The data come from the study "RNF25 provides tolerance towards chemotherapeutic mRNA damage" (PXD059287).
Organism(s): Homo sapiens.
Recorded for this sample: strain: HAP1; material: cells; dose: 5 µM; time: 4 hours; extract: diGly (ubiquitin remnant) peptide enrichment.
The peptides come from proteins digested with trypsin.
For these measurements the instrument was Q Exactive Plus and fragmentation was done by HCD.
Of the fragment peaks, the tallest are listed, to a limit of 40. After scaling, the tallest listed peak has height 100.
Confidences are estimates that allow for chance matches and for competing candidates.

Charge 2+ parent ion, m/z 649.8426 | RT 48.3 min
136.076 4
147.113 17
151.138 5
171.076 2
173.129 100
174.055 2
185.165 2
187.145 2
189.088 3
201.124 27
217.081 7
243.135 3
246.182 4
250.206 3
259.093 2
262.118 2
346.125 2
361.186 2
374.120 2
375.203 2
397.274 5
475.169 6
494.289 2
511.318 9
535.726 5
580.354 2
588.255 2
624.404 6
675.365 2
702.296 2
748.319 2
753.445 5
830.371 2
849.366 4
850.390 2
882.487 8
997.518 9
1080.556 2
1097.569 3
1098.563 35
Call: TVTDEEINFVK[Label:2H(4)], probability 99%
Modified residues: a SILAC label on K11
Theoretical neutral mass: 1297.6704 Da
Backbone bonds with an ion: 9 of 10
Protein: Ubiquitin carboxyl-terminal hydrolase 28 (USP28, Q96RU2)
Residues: 532-542
Order taken from the database: T1-V2
Ions assigned:
m/z 151.14: y1
m/z 173.13: a2
m/z 189.09: int. TD-CO
m/z 201.12: b2
m/z 217.08: int. TD
m/z 243.14: int. EI
m/z 250.21: y2
m/z 259.09: int. EE
m/z 262.12: int. NF
m/z 346.13: int. TDE
m/z 361.19: int. NFV
m/z 374.12: int. DEE
m/z 375.20: int. INF
m/z 397.27: y3
m/z 475.17: int. TDEE
m/z 494.29: y4-NH3
m/z 511.32: y4
m/z 624.40: y5
m/z 753.45: y6
m/z 882.49: y7
m/z 997.52: y8
m/z 1080.56: y9-H2O
m/z 1098.56: y9